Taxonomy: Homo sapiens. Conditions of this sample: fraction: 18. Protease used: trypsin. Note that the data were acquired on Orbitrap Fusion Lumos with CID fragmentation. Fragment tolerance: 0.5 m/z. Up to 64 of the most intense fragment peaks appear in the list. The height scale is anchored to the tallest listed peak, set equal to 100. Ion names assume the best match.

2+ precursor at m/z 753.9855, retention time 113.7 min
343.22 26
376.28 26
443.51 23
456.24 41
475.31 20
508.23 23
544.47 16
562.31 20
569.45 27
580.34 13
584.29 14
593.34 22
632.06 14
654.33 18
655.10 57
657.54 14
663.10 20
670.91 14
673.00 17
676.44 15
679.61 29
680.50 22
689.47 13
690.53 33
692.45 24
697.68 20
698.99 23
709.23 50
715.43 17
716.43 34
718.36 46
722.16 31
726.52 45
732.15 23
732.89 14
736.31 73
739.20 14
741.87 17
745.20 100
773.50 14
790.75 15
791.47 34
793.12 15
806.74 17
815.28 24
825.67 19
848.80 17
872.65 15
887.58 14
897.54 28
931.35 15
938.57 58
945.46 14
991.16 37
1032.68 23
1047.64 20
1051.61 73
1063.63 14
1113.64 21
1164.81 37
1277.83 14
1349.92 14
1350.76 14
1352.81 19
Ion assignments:
* 745.20 = precursor-H2O(2+)
* 1051.61 = y7
* 938.57 = y6
* 456.24 = b2
* 1164.81 = y8
* 791.47 = y5
* 716.43 = b4
* 690.53 = y4
* 569.45 = b3
* 343.22 = b1
* 376.28 = y1
* 1032.68 = b7
* 1113.64 = b8-H2O
* 562.31 = y3
* 475.31 = y2
* 945.46 = b6
* 773.50 = y5-H2O
Candidate: [TMT6plex]-LIIFTQSVK[TMT6plex] [0.99]
Chemical formula: C66[13C]8H125N13[15N]2O17
Theoretical neutral mass: 1505.9587 Da
Intensity explained: 36%
Bond coverage: 8 of 8
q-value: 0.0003
Species: Homo sapiens
Observed mass: 1505.956 Da
Residues the ladder does not order: none